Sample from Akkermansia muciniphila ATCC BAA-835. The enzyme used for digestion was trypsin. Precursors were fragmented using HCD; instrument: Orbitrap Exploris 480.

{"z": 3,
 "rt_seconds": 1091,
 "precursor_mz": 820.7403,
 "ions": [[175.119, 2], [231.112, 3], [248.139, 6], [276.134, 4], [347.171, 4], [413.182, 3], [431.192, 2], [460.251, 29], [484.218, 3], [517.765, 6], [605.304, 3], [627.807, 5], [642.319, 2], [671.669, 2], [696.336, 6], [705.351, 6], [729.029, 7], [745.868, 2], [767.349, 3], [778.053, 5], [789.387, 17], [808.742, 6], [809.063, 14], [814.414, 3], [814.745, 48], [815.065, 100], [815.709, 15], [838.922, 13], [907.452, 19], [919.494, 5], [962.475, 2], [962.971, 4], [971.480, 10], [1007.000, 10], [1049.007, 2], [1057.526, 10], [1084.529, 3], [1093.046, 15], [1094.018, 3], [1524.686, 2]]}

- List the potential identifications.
  QFATAQHVSVHGYN(+0.98)GRETLTSR, probability 99%

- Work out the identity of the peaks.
  815.065 precursor-NH3+++ | 460.251 y8++ | 907.452 y16++ | 789.387 y14++ | 1093.046 y20++ | 838.922 y15++ | 971.480 y17++ | 1057.526 y19++ | 1007.000 y18++ | 729.029 y20+++ | 248.139 a2+ | 517.765 y9++ | 705.351 y19+++ | 696.336 y12++ | 919.494 y8+ | 627.807 y11++ | 778.053 y21+++ | 962.971 y17-NH3++ | 276.134 b2+ | 347.171 b3+ | 767.349 b7-NH3+ | 1084.529 y20-NH3++ | 431.192 b4-NH3+ | 745.868 y13++ | 1524.686 b14-NH3+ | 1049.007 y19-NH3++ | 175.119 y1+ | 962.475 y17-H2O++